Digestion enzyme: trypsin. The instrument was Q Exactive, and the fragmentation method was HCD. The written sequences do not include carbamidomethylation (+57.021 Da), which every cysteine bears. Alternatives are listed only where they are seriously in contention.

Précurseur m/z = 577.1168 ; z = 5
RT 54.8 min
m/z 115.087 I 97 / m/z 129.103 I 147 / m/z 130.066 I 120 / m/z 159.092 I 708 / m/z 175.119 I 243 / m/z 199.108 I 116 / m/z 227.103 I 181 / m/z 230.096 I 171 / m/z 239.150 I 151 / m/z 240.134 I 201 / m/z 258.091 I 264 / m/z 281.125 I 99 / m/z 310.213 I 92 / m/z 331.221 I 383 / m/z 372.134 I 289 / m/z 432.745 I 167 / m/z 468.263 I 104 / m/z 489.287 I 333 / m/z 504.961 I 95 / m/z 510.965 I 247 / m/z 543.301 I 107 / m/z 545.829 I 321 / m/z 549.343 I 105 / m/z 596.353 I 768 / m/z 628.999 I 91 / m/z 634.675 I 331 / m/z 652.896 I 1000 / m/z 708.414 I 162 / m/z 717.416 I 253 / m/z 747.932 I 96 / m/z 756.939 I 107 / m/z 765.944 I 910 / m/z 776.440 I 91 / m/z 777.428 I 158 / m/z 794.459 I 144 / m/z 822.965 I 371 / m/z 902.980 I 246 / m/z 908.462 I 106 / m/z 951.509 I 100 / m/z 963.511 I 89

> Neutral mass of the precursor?
2880.548 Da, obtained as 5 × (m/z − 1.00728).

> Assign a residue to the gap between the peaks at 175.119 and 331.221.
The two peaks differ by 156.102; this matches arginine (R), residue mass 156.101.

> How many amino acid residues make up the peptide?
Length: 24 residues.

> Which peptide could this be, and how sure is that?
QKPLVNNWPCNPELTLIAHLPDRR
Confidence: 0.90
Close rivals: n/a

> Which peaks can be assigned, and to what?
{"652.896": "y11++", "765.944": "y13++", "596.353": "y10++", "159.092": "W immonium", "331.221": "y2+", "822.965": "y14++", "489.287": "y8++", "634.675": "y16+++", "545.829": "y9++", "372.134": "int(PCN)", "258.091": "int(PC)", "717.416": "y12++", "510.965": "y13+++", "902.980": "y15++", "175.119": "y1+", "240.134": "b2-NH3+", "227.103": "int(PE)", "230.096": "int(PC-CO)", "432.745": "y7++", "708.414": "y12-H2O++", "777.428": "b7-NH3+", "239.150": "b2-H2O+", "794.459": "b7+", "199.108": "int(PE-CO)", "543.301": "y4+", "756.939": "y13-H2O++", "549.343": "b5-NH3+", "951.509": "y16++", "310.213": "int(PLV)", "776.440": "b7-H2O+", "963.511": "b8-NH3+"}

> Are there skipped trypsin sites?
1 skipped, after R23.

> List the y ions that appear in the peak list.
y1, y2, y4, y7, y8, y9, y10, y11, y12, y13, y14, y15 and y16.

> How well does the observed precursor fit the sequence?
Calculation gives m/z 577.1109, hence an error of +10.2 ppm.